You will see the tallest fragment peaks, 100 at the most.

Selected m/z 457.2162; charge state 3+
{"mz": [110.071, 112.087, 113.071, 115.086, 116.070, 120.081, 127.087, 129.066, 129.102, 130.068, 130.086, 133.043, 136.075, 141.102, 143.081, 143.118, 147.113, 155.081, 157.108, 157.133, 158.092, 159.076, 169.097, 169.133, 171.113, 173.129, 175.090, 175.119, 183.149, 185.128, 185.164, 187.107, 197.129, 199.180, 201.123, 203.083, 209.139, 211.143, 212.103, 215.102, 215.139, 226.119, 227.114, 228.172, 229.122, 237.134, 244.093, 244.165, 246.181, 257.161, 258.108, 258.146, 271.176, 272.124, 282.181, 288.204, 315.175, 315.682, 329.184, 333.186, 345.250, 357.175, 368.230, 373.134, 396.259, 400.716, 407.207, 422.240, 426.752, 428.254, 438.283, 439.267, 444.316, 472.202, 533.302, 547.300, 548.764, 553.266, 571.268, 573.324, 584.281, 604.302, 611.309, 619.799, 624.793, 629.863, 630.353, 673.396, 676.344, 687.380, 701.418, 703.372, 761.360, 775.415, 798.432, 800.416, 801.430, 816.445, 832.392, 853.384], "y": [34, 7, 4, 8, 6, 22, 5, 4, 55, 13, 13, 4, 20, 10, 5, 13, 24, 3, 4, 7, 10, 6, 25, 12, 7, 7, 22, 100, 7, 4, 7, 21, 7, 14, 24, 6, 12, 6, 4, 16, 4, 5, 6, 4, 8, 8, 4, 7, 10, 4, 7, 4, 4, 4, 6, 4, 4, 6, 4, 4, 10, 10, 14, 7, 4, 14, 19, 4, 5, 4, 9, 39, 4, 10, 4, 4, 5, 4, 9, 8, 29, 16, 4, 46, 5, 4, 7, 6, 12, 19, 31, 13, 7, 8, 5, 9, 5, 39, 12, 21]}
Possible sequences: {"MAASRPYADTMR": "99%"}
Modifications: none
Monoisotopic mass: 1368.6278 Da
Error: -0.8 ppm
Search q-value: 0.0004
Measured neutral mass: 1368.627 Da
Fragment matches:
  175.12 y1
  407.21 y3
  853.38 y7
  548.76 y9^2
  584.28 y10^2
  619.80 y11^2
  203.08 b2
  157.11 y1-H2O
  158.09 y1-NH3
  175.09 a2
  315.18 ASR internal
  112.09 imm R-NH3
  136.08 imm Y

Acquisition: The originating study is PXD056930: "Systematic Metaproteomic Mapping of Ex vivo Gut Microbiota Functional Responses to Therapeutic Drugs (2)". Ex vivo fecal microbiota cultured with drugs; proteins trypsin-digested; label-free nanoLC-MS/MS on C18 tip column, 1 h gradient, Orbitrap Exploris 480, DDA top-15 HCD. Digestion protease: trypsin. Setup: Orbitrap Exploris 480, HCD.